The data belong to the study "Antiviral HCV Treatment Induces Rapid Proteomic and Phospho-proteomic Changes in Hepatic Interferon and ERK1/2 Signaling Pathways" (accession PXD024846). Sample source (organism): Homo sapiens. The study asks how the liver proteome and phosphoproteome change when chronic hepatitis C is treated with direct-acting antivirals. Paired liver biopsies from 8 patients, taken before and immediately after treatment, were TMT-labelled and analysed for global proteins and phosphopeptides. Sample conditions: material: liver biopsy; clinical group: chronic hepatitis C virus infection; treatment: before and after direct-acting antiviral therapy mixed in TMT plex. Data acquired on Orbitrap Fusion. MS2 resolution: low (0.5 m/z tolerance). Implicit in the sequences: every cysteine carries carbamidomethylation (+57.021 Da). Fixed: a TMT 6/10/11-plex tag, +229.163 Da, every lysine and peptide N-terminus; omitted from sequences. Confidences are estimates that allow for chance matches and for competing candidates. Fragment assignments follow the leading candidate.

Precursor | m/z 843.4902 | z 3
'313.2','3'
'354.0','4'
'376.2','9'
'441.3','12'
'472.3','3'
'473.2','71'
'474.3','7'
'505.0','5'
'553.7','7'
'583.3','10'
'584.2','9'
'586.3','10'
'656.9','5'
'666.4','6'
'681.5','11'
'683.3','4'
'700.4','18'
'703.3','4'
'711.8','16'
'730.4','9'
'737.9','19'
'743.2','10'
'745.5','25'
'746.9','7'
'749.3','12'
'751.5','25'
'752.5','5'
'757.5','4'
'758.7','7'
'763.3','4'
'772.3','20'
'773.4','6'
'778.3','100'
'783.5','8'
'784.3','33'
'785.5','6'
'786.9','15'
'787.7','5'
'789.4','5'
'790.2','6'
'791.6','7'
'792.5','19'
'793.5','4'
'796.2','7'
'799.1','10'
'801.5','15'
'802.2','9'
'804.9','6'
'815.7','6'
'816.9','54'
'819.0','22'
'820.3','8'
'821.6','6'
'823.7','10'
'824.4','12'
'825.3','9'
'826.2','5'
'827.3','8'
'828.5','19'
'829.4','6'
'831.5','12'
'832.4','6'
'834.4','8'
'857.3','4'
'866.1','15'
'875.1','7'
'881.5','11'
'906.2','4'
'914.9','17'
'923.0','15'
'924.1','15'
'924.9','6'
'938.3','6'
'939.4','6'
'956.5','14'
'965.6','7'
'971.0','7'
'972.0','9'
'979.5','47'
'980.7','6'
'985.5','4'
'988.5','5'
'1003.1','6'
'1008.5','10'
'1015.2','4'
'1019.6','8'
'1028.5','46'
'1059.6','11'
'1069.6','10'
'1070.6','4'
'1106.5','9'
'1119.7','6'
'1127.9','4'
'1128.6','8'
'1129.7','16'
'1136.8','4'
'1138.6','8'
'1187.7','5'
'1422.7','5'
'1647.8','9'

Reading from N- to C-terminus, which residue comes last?
That is lysine (K).

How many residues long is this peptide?
It has 15 residues.

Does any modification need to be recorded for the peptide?
Yes, specifically phosphorylation on T1.

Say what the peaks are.
376.2: y1+ | 473.2: y2+ | 586.3: y3+ | 700.4: y4+ | 828.5: y5+ | 956.5: y6+ | 1069.6: y7+ | 1422.7: y10+ | 711.8: y10++ | 1647.8: y12+ | 824.4: y12++ | 1003.1: y13++ | 1059.6: y14++ | 881.5: b3+ | 1106.5: b5+ | 666.4: b7++ | 730.4: b8++ | 786.9: b9++ | 914.9: b11++ | 972.0: b12++ | 1028.5: b13++ | 683.3: y4-NH3+ | 783.5: b3-H3PO4+ | 1008.5: b5-H3PO4+ | 505.0: b5-H3PO4++ | 681.5: b8-H3PO4++ | 737.9: b9-H3PO4++ | 802.2: b10-H3PO4++ | 866.1: b11-H3PO4++ | 923.0: b12-H3PO4++ | 979.5: b13-H3PO4++ | 441.3: b3++ or b4-H3PO4++ | 778.3: b9-H2O++ or b9-NH3++ | 474.3: y2+ M+1 | 829.4: y5+ M+1 | 1070.6: y7+ M+1

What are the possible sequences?
1) T[+79.9663]LKPQPQQLQQNLPK, 0.99

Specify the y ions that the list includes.
y1, y2, y3, y4, y5, y6, y7, y10, y12, y13 and y14.

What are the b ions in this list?
b3, b5, b7, b8, b9, b11, b12 and b13.

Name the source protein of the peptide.
Uncharacterized protein C11orf52 (C11orf52, Q96A22), residues 30 to 44.

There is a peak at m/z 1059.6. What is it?
At m/z 1059.6 the ion is y14++, which denotes the last 14 residues (LKPQPQQLQQNLPK), charge 2+.